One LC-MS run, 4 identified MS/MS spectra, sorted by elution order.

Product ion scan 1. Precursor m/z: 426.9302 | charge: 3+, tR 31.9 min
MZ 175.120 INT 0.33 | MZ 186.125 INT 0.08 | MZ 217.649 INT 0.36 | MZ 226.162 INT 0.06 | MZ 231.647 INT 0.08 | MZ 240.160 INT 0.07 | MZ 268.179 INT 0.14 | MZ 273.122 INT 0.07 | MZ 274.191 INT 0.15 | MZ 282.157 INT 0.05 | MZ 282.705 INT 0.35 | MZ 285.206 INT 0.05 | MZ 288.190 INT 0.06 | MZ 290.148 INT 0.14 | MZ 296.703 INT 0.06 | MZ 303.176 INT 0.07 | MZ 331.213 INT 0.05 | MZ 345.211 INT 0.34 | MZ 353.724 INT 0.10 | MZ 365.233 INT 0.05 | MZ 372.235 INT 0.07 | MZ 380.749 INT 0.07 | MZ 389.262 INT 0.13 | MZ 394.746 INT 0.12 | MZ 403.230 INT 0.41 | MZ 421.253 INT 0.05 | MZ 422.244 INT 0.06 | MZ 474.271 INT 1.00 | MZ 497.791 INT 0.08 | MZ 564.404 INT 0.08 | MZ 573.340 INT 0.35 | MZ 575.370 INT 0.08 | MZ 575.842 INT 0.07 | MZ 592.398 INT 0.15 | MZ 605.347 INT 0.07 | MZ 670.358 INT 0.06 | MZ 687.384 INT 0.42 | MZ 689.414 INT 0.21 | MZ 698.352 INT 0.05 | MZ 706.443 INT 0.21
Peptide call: KRPPINVAIDR (very high)
Precursor mass error: +9.3 ppm; Explained intensity: 75%; Bonds covered: 9 of 10; Source protein: Ribonuclease P protein subunit p30 (RPP30, P78346); Protein positions: 138-148
Annotation: 175.12 is y1, 231.65 is b4-NH3^2+, 240.16 is b4^2+, 268.18 is b2-NH3, 273.12 is y2-NH3, 285.21 is b2, 288.19 is b5-NH3^2+, 290.15 is y2, 296.70 is b5^2+, 345.21 is b6-NH3^2+, 353.72 is b6^2+, 365.23 is b3-NH3, 394.75 is b7-NH3^2+, 403.23 is y3, 421.25 is p-NH3^3+, 422.24 is int(PPIN), 474.27 is y4, 497.79 is y9^2+, 564.40 is a5, 573.34 is y5, 575.37 is b5-NH3, 575.84 is y10^2+, 592.40 is b5, 670.36 is y6-NH3, 687.38 is y6, 689.41 is b6-NH3, 706.44 is b6

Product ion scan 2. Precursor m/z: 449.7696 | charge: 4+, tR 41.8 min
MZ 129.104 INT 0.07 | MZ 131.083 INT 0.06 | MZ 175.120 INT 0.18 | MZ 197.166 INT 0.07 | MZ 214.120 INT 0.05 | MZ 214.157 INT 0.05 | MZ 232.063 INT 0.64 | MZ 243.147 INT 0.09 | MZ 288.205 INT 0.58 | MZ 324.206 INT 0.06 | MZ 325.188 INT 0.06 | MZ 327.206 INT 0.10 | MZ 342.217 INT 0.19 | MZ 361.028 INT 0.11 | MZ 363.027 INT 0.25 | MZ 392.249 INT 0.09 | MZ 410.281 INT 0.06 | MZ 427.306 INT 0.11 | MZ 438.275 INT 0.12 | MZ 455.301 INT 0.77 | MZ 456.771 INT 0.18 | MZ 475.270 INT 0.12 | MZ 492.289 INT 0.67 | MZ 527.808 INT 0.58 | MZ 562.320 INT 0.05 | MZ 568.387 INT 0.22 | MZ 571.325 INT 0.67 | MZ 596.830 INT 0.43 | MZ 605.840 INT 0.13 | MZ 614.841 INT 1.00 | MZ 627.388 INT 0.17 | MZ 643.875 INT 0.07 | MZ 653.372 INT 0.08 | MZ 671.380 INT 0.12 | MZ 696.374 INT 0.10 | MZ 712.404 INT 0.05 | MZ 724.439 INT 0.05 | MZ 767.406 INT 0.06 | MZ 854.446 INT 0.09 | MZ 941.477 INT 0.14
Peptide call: KNVIISSAAERPLEIR (very high)
Precursor mass error: +9.8 ppm; Explained intensity: 72%; Bonds covered: 12 of 15; Source protein: Ribonuclease P protein subunit p30 (RPP30, P78346); Protein positions: 183-198
Annotation: 175.12 is y1, 214.12 is int(NV), 243.15 is b2, 288.21 is y2, 324.21 is b3-H2O, 325.19 is b3-NH3, 327.21 is int(NVI), 342.22 is b3, 392.25 is y6^2+, 427.31 is a4, 438.28 is b4-NH3, 455.30 is b4, 456.77 is y7^2+, 492.29 is y8^2+, 527.81 is y9^2+, 562.32 is y10-H2O^2+, 568.39 is b5, 571.33 is y10^2+, 605.84 is y11-H2O^2+, 614.84 is y11^2+, 627.39 is y5, 671.38 is y12^2+, 724.44 is b7-H2O

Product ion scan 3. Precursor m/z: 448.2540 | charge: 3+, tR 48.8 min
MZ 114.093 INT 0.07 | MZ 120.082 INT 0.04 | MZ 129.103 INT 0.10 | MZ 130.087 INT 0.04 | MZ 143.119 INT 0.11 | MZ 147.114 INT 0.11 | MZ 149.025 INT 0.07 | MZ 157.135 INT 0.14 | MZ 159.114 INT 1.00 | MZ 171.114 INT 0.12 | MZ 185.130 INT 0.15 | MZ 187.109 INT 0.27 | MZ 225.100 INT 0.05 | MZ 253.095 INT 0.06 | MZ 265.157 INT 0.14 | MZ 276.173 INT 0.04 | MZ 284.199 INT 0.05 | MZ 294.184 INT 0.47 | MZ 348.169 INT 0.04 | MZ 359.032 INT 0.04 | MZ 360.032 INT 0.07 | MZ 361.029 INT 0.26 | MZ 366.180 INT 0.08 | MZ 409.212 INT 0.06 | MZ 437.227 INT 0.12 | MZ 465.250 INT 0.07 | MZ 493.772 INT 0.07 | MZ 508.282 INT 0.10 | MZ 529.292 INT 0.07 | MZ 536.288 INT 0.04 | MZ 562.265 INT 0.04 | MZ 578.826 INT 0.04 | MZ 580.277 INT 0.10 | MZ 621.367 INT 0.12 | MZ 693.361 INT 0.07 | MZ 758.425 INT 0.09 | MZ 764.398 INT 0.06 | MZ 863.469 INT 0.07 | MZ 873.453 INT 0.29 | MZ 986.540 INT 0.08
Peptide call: SVVAIN[Deamidated]HIVDFK (very high)
Precursor mass error: +8.1 ppm; Explained intensity: 79%; Bonds covered: 10 of 11; Source protein: Ribonuclease P protein subunit p30 (RPP30, P78346); Protein positions: 31-42
Annotation: 120.08 is immonium F, 129.10 is y1-H2O, 130.09 is y1-NH3, 143.12 is int(VA-CO), 147.11 is y1, 157.14 is int(AI-CO), 159.11 is a2, 171.11 is int(VA), 185.13 is int(AI), 187.11 is b2, 225.10 is int(N[Deamidated]H-CO), 253.10 is int(N[Deamidated]H), 276.17 is y2-H2O, 284.20 is int(VAI), 294.18 is y2, 366.18 is int(IN[Deamidated]H), 409.21 is y3, 437.23 is y7^2+, 465.25 is int(N[Deamidated]HIV), 493.77 is y8^2+, 508.28 is y4, 529.29 is y9^2+, 578.83 is y10^2+, 621.37 is y5, 758.43 is y6, 873.45 is y7, 986.54 is y8

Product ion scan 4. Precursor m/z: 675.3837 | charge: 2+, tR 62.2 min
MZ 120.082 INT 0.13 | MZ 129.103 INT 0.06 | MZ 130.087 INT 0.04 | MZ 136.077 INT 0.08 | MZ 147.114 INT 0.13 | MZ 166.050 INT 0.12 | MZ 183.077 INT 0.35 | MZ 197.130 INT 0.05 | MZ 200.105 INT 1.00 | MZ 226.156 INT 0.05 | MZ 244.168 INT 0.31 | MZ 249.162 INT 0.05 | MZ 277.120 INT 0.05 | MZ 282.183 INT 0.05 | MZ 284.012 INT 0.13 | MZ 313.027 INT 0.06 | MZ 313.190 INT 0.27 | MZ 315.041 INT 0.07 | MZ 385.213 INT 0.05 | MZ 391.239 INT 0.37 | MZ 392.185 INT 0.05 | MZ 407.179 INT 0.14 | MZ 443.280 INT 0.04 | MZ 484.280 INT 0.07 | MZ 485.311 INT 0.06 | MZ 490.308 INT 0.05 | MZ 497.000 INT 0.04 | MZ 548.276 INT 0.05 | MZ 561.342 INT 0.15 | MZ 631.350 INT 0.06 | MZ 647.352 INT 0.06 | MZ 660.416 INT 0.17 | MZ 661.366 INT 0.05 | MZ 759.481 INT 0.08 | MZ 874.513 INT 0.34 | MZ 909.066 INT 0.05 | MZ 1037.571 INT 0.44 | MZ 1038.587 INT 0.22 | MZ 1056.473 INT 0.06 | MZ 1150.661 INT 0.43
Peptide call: [Carbamyl]-RLYDVVAVFPK (high)
Precursor mass error: +1.9 ppm; Explained intensity: 49%; Bonds covered: 10 of 10; Source protein: Ribonuclease P protein subunit p30 (RPP30, P78346); Protein positions: 98-108
Annotation: 120.08 is immonium F, 129.10 is y1-H2O, 130.09 is y1-NH3, 136.08 is immonium Y, 147.11 is y1, 226.16 is y2-H2O, 244.17 is y2, 385.21 is int(DVVA), 391.24 is y3, 392.19 is int(LYD), 490.31 is y4, 561.34 is y5, 660.42 is y6, 759.48 is y7, 874.51 is y8, 1037.57 is y9, 1150.66 is y10

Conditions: Source species: Homo sapiens. Fragmentation was carried out by HCD.